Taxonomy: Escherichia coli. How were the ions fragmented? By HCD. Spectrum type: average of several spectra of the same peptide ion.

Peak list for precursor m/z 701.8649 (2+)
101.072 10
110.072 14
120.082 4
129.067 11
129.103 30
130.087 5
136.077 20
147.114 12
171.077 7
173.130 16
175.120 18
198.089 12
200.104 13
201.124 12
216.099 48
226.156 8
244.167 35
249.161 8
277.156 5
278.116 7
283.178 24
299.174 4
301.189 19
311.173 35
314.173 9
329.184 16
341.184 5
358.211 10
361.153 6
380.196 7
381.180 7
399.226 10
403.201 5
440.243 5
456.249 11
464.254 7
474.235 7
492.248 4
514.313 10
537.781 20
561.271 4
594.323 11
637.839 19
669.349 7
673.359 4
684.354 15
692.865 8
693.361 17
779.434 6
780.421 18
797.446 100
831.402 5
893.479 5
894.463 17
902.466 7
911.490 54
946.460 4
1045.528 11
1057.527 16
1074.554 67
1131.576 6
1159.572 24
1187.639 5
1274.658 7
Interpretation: GASIYNPWRNPK - 0.99
PTMs: none
Molecular formula: C64H95N19O17
Monoisotopic mass: 1401.7153 Da
Backbone bonds with an ion: 10 of 11
Organism: Escherichia coli
Annotated peaks:
ion	m/z
y1	147.114
y2	244.167
y3	358.211
y4	514.313
y6	797.446
y6(2+)	399.226
y7	911.490
y7(2+)	456.249
y8	1074.554
y8(2+)	537.781
y9	1187.639
y9(2+)	594.323
y10(2+)	637.839
y11(2+)	673.359
b2	129.067
b3	216.099
b4	329.184
b5	492.248
b9	1045.528
b10	1159.572
y1-H2O	129.103
y1-NH3	130.087
y2-H2O	226.156
y3-NH3	341.184
y6-NH3	780.421
y7-NH3	894.463
y8-NH3	1057.527
b3-H2O	198.089
b4-H2O	311.173
b5-H2O	474.235
a2	101.072
a4	301.189
a5	464.254
a10	1131.576
parent-H2O(2+)	692.865
parent-NH3(2+)	693.361
int SI-CO	173.130
int SI	201.124
int IY-CO	249.161
int IY	277.156
int YN	278.116
int PWR	440.243
immonium Y	136.077